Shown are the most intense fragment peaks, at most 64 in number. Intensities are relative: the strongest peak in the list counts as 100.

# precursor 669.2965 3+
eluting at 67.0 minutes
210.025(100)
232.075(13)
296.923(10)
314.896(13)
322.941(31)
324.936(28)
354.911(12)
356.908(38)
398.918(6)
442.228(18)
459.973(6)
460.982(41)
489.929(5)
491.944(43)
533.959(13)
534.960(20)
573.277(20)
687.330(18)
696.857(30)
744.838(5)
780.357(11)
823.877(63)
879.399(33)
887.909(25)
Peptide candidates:
  AC(+57.02)QSADIDFDGREAHSAR (confidence 90%)
Chemical formula: C80H124N28O31S
Calculated mass: 2004.8708 Da
Intensity explained: 34%
Cleavages seen: 7 of 17
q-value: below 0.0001
From protein: Ribonuclease T (rnt, Q88NW8)
Residues: 158-175
Species: Pseudomonas putida
Order not shown by the fragments: A1-C2, I7-D8, F9-D10, G11-R18
Fragment matches:
210.025(100) = unknown
232.075(13) = b2
296.923(10) = unknown
314.896(13) = unknown
322.941(31) = unknown
324.936(28) = unknown
354.911(12) = unknown
356.908(38) = unknown
398.918(6) = unknown
442.228(18) = y8(2+)
459.973(6) = unknown
460.982(41) = unknown
489.929(5) = unknown
491.944(43) = unknown
533.959(13) = unknown
534.960(20) = unknown
573.277(20) = y10(2+)
687.330(18) = y12(2+)
696.857(30) = unknown
744.838(5) = y13(2+)
780.357(11) = y14(2+)
823.877(63) = y15(2+)
879.399(33) = y16-17(2+)
887.909(25) = y16(2+)

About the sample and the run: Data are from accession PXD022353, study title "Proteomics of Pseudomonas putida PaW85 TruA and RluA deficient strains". The origin of the sample is Pseudomonas putida KT2440. Sample details: strain: PaW85 (KT2440 isogenic); material: whole cells; genotype: wild type; medium: M9 glucose + casamino acids; time: mid-log phase. Protease for the digest: trypsin. Acquired on LTQ Orbitrap XL.